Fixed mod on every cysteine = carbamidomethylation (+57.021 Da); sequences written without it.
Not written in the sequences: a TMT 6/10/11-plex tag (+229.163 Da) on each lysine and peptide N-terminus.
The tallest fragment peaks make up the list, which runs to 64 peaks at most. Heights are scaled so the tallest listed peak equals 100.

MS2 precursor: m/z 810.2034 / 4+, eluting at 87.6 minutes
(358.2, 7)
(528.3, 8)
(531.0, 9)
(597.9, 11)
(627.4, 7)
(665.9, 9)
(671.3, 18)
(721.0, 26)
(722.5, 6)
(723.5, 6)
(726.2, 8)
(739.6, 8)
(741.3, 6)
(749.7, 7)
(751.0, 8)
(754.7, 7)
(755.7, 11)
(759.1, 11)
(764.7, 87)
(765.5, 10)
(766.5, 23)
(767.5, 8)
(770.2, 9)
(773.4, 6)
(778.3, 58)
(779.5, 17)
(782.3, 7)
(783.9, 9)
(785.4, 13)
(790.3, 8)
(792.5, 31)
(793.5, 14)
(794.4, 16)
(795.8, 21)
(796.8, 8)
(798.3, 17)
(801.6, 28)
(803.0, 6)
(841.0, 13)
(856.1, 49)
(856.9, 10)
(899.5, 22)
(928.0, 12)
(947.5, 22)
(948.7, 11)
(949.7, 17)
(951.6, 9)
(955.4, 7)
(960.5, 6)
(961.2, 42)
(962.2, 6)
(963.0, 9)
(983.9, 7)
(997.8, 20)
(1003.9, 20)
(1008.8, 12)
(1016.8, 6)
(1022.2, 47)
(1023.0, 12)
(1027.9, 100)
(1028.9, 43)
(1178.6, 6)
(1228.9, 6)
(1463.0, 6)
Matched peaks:
947.5	y8
759.1	y11^2+
856.1	y13^2+
899.5	y14^2+
928.0	y23^3+
961.2	y24^3+
358.2	b1
528.3	b3
627.4	b4
1008.8	b7
597.9	b9^2+
671.3	b10^2+
721.0	b11^2+
1022.2	b24^3+
766.5	b5-17
764.7	b12^2+ or b17^3+
767.5	b5-17 isotope
Sequence: QVAVRPQSVFVSPPPKDNNLSCALR, 99%
PTMs: only the fixed ones
Elemental formula: C137[13C]8H239N39[15N]2O40S
Error: -0.4 ppm
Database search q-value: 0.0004
Source protein: SH3 and PX domain-containing protein 2A (SH3PXD2A, Q5TCZ1)
Organism: Homo sapiens
Observed mass: 3236.784 Da

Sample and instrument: Sampled organism(s): Homo sapiens. Sample conditions: fraction: 17. The sample was digested using trypsin. The fragmentation method was CID, and the measurements were made on Orbitrap Fusion Lumos. Fragments were measured at unit resolution, so match them within 0.5 m/z.